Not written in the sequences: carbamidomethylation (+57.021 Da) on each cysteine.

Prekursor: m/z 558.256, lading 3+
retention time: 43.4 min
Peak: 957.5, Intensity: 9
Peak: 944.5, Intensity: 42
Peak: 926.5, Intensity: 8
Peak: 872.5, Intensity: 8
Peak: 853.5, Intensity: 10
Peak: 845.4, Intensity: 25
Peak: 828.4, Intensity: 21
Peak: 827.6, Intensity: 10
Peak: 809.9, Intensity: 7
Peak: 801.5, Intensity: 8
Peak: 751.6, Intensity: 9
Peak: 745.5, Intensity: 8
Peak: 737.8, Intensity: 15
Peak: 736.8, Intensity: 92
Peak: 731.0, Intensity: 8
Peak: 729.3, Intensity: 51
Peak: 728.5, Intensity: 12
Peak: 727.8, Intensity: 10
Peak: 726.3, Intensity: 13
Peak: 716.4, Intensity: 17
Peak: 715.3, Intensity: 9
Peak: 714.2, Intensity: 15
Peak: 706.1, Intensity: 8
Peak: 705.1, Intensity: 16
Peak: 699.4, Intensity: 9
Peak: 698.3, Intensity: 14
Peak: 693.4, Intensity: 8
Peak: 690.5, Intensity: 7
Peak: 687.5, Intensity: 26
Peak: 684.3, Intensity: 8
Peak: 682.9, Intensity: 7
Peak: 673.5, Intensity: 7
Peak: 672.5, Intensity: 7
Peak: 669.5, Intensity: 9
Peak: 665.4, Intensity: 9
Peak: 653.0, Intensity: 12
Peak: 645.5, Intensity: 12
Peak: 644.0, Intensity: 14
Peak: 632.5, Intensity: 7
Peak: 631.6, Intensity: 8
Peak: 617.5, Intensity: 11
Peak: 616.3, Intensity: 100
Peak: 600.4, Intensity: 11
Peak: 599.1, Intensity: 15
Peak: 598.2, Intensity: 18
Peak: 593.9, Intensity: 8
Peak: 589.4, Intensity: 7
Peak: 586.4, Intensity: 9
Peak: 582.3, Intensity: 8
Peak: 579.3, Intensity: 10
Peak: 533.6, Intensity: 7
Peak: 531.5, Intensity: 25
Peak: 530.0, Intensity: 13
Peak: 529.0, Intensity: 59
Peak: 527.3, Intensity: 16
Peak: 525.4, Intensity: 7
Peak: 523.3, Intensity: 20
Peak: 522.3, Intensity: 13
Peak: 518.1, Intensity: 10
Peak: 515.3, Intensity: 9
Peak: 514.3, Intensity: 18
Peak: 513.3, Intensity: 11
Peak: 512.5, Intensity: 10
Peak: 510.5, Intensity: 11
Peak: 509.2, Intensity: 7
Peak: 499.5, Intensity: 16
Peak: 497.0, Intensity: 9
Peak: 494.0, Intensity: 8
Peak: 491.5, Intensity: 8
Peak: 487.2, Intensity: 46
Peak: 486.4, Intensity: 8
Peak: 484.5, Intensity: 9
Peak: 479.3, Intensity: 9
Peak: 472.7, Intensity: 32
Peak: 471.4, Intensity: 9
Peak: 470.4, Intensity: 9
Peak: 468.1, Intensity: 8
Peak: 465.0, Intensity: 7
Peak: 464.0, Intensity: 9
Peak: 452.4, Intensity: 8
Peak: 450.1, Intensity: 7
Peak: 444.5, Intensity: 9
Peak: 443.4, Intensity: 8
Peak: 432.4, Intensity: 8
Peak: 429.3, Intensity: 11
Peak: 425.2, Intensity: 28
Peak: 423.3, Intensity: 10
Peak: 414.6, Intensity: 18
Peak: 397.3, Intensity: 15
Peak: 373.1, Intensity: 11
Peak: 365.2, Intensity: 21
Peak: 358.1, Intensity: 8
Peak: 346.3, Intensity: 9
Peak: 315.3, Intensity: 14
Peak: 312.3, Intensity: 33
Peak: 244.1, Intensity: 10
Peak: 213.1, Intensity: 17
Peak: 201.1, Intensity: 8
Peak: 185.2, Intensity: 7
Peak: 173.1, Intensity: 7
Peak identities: 213.1 [y2], 373.1 [y3], 487.2 [y4], 616.3 [y5], 729.3 [y6], 828.4 [y7], 957.5 [y8], 479.3 [y8++], 529.0 [y9++], 693.4 [y12++], 736.8 [y13++], 201.1 [b2], 716.4 [b7], 845.4 [b8], 423.3 [b8++], 944.5 [b9], 472.7 [b9++], 593.9 [b11++], 731.0 [b13++], 598.2 [y5-H2O], 698.3 [b7-H2O], 926.5 [b9-H2O], 173.1 [a2]
Peptide: SISNSQVEVLENCGH
How sure: 99%
Alternative assignments: none
PTMs: only the fixed ones
Chemical formula: C67H109N21O27S
Explained intensity: 42%
Backbone bonds with an ion: 10 of 14
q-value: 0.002
Protein match: Monoacylglycerol lipase ABHD6 (Abhd6, Q8R2Y0)
Location: 292-306
Precursor neutral mass: 1671.746 Da
Peptide ends: one end was not made by the enzyme
Order not fixed by the main ion series: S1-I2, N4-Q6, G14-H15

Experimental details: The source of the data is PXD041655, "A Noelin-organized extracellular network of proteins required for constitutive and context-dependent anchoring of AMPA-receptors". Species listed for the study: Mus musculus and Rattus norvegicus. The sample: method: Orbitrap Elite, nanoLC-MS/MS, CID top-10, positive; genotype: wild type; treatment: affinity purification with anti-GluA1-4 antibody mix. Peptides were produced with trypsin as the protease. Fragmentation was carried out by CID. MS2 resolution: low (0.5 m/z tolerance).